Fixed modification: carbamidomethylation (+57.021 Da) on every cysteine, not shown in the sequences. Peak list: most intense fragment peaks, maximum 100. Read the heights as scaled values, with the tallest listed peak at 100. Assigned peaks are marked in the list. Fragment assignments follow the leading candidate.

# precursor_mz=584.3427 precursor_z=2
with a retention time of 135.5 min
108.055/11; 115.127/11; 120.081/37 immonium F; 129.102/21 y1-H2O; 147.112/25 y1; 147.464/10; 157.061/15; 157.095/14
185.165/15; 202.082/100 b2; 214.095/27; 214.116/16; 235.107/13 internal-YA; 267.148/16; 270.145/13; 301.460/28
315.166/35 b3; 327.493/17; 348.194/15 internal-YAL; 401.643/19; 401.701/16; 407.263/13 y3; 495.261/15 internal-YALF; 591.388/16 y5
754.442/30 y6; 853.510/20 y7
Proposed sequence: SNLVYALFLK 0.99
Elemental formula: C57H90N12O14 | Calculated monoisotopic mass: 1166.6699 Da | Error: +0.8 ppm | Backbone bonds with an ion: 6 of 9 | Precursor neutral mass: 1166.671 Da | Order not shown by the fragments: S1-N2, A6-L7, F8-L9

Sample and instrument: The sample analysed here came from Sus scrofa domesticus. The enzyme used for digestion was trypsin. The fragmentation method was HCD, and the measurements were made on Q Exactive HF.